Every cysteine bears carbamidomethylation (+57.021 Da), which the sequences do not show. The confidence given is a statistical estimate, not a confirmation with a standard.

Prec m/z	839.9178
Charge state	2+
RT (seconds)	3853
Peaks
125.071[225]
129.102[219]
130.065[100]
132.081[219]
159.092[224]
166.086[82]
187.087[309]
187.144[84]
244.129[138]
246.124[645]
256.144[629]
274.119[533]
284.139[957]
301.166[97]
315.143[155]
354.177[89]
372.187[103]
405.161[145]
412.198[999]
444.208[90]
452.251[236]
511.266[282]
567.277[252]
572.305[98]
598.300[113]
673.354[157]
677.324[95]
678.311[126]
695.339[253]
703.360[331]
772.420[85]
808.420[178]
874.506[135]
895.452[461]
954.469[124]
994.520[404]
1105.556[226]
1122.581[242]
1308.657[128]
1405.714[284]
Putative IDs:
- SWPWQVSLQDKTGF: secure, 99%
Molecular formula: C79H111N19O22 | Mass error: +3.5 ppm | Protein match: Chymotrypsinogen A (P00766) | Residues: 26-39 | Neutral mass: 1677.821 Da | Specificity: one end was not made by the enzyme
Fragment annotation: 159.092 = Imm-W, 166.086 = y1+, 244.129 = int. DK, 246.124 = a2+, 256.144 = int. WP-CO, 274.119 = b2+, 284.139 = int. WP, 315.143 = int. WQ, 372.187 = int. QDK, 412.198 = int. PWQ, 444.208 = int. SLQD, 452.251 = y4+, 511.266 = int. PWQV, 567.277 = y5+, 598.300 = int. PWQVS, 677.324 = y6-H2O+, 678.311 = y6-NH3+, 695.339 = y6+, 703.360 = y12++, 808.420 = y7+, 895.452 = y8+, 994.520 = y9+, 1105.556 = y10-NH3+, 1122.581 = y10+, 1308.657 = y11+, 1405.714 = y12+

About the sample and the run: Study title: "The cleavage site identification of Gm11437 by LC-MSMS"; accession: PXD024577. organism=Mus musculus. The study aims to find the cleavage site that produces Famsin, the N-terminal cleavage product of the single-transmembrane protein Gm11437. The N-terminal product was purified from the culture medium of Sf9 insect cells infected with Gm11437-FLAG-His. The protein gel band was digested with different protease combinations and analysed by LC-MS/MS to map its sequence. Sample conditions: strain: Sf9 cells; material: purified protein from culture medium (gel band); genotype: expression of mouse Gm11437-FLAG-His; extract: in-gel digestion. Proteins were digested with chymotrypsin. Data acquired on Q Exactive.